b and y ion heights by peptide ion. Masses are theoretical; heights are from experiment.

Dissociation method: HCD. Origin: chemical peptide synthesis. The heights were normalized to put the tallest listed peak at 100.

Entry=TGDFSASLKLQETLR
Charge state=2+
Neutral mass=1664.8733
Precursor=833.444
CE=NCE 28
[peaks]
1507.812;2 "y13+"
1491.769;3 "b14+"
1392.785;4 "y12+"
1378.685;4 "b13+"
1245.716;43 "y11+"
1158.684;39 "y10+"
1148.595;10 "b11+"
1087.647;71 "y9+"
1020.536;16 "b10+"
1000.615;38 "y8+"
907.452;8 "b9+"
887.531;77 "y7+"
782.920;16 "y14++"
779.357;13 "b8+"
759.436;74 "y6+"
754.409;30 "y13++"
696.896;100 "y12++"
666.273;8 "b7+"
646.352;34 "y5+"
623.362;37 "y11++"
579.846;12 "y10++"
579.241;11 "b6+"
544.327;8 "y9++"
518.293;18 "y4+"
508.204;10 "b5+"
500.811;2 "y8++"
444.269;2 "y7++"
421.172;10 "b4+"
389.251;18 "y3+"
288.203;6 "y2+"
274.103;39 "b3+"
175.119;16 "y1+"
159.076;4 "b2+"

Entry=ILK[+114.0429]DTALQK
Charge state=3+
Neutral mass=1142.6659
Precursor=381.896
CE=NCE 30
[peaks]
917.505;10 "y7+"
756.425;9 "b6+"
675.367;100 "y6+"
560.340;48 "y5+"
515.798;18 "y8++"
459.293;62 "y4+"
388.255;74 "y3+"
275.171;45 "y2+"
227.175;22 "b2+"
147.113;83 "y1+"

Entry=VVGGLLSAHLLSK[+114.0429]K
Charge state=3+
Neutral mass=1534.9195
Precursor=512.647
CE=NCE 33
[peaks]
1110.663;5 "y9+"
997.579;22 "y8+"
910.547;10 "y7+"
839.510;16 "y6+"
718.933;19 "y13++"
702.451;12 "y5+"
669.399;100 "y12++"
640.888;13 "y11++"
612.377;9 "y10++"
589.367;13 "y4+"
555.835;16 "y9++"
499.293;11 "y8++"
476.283;14 "y3+"
455.777;2 "y7++"
420.259;5 "y6++"
389.251;5 "y2+"
256.166;1 "b3+"
199.144;18 "b2+"
147.113;4 "y1+"